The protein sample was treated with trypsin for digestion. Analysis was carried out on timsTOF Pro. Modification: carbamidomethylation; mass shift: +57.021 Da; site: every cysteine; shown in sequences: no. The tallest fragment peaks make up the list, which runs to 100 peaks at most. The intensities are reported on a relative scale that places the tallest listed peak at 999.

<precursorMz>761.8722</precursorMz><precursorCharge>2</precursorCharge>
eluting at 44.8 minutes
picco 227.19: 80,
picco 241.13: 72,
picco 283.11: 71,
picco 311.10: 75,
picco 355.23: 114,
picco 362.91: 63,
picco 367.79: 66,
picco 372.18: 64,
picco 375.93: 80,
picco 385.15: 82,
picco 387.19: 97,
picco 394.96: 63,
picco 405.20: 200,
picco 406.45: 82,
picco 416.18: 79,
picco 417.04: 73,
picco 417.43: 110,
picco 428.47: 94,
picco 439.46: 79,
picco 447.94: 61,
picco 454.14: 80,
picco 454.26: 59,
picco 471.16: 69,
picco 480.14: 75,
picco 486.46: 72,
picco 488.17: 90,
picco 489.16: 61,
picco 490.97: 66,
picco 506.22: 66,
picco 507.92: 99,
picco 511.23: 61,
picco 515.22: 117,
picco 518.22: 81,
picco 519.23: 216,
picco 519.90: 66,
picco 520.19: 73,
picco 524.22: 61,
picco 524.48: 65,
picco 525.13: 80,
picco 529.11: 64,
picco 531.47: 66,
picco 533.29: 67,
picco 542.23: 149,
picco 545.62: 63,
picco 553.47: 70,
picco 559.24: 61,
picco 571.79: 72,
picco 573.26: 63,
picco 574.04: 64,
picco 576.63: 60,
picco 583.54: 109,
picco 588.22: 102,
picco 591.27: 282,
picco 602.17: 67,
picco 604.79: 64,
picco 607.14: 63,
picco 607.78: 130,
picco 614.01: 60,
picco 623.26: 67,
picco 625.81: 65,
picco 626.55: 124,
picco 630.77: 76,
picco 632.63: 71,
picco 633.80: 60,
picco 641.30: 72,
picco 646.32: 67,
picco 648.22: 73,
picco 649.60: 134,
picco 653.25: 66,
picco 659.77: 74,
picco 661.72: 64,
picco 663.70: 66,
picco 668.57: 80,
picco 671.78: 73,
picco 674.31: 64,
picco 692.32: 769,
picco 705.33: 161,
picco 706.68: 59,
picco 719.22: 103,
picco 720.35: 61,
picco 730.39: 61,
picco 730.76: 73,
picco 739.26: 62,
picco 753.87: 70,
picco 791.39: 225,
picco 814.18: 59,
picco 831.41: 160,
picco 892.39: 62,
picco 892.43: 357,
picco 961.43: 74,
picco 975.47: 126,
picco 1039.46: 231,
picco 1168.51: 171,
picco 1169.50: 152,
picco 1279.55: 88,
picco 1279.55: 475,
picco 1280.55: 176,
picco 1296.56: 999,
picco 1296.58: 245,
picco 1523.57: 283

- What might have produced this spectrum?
  LIQEM[Oxidation]TVTWEEK
Estimated confidence: 99%

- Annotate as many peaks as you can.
  405.20 y3 | 591.27 y4 | 692.32 y5 | 791.39 y6 | 892.43 y7 | 1039.46 y8 | 1168.51 y9 | 1296.58 y10 | 705.33 y11^2 | 831.41 b7 | 387.19 y3-H2O | 573.26 y4-H2O | 674.31 y5-H2O | 975.47 y8-CH4SO | 511.23 y8-H2O^2 | 1279.55 y10-NH3 | 518.22 int IQEM[Oxidation] | 1280.55 y10-NH3 iso1

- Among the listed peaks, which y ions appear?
  y3, y4, y5, y6, y7, y8, y9, y10 and y11.

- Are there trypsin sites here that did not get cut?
  None were missed.

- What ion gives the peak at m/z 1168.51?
  At m/z 1168.51: y9, corresponding to the last 9 residues (EMTVTWEEK), charge 1+.